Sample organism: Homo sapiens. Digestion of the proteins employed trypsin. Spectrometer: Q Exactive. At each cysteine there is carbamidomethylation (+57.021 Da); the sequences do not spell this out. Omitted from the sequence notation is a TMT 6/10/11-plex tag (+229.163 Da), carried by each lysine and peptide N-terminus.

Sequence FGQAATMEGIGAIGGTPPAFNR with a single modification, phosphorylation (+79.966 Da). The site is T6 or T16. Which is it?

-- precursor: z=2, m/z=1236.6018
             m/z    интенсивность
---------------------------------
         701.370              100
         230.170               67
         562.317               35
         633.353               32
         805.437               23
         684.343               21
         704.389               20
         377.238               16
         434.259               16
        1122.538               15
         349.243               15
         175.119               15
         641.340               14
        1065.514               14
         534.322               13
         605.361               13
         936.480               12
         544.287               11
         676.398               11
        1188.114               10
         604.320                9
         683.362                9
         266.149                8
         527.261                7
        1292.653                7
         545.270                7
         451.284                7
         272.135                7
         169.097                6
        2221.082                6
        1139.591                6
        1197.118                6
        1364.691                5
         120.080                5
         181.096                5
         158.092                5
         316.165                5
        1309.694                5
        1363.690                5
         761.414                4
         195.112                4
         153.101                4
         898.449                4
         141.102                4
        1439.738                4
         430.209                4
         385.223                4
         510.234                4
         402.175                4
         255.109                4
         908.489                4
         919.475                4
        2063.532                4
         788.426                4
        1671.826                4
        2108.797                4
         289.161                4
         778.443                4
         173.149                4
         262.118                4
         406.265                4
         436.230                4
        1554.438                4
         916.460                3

Assigned site T16: FGQAATMEGIGAIGGT(+79.97)PPAFNR. b6+ at 805.437, b8+ at 1065.514 and b9+ at 1122.538 can be explained by T16 but not by T6.

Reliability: 0.99
Ions assigned: 120.080 is F immonium; 141.102 is internal PA-CO; 158.092 is y1-NH3+; 169.097 is internal PA; 175.119 is y1+; 195.112 is internal PP; 230.170 is whole tag; 262.118 is internal FN; 266.149 is internal PPA; 272.135 is y2-NH3+; 289.161 is y2+; 316.165 is internal PAF; 349.243 is a1+; 377.238 is b1+; 406.265 is a2+; 430.209 is internal PAFN; 434.259 is b2+; 436.230 is y3+; 527.261 is internal PPAFN; 534.322 is a3+; 562.317 is b3+; 604.320 is y5+; 605.361 is a4+; 633.353 is b4+; 676.398 is a5+; 684.343 is y6-NH3+; 701.370 is y6+; 704.389 is b5+; 805.437 is b6+; 898.449 is y9-H3PO4+; 908.489 is a7+; 936.480 is b7+; 1065.514 is b8+; 1122.538 is b9+; 1139.591 is y12-H3PO4+; 1292.653 is b11+; 1309.694 is y14-H3PO4+; 1363.690 is b12+; 1364.691 is b12+ M+1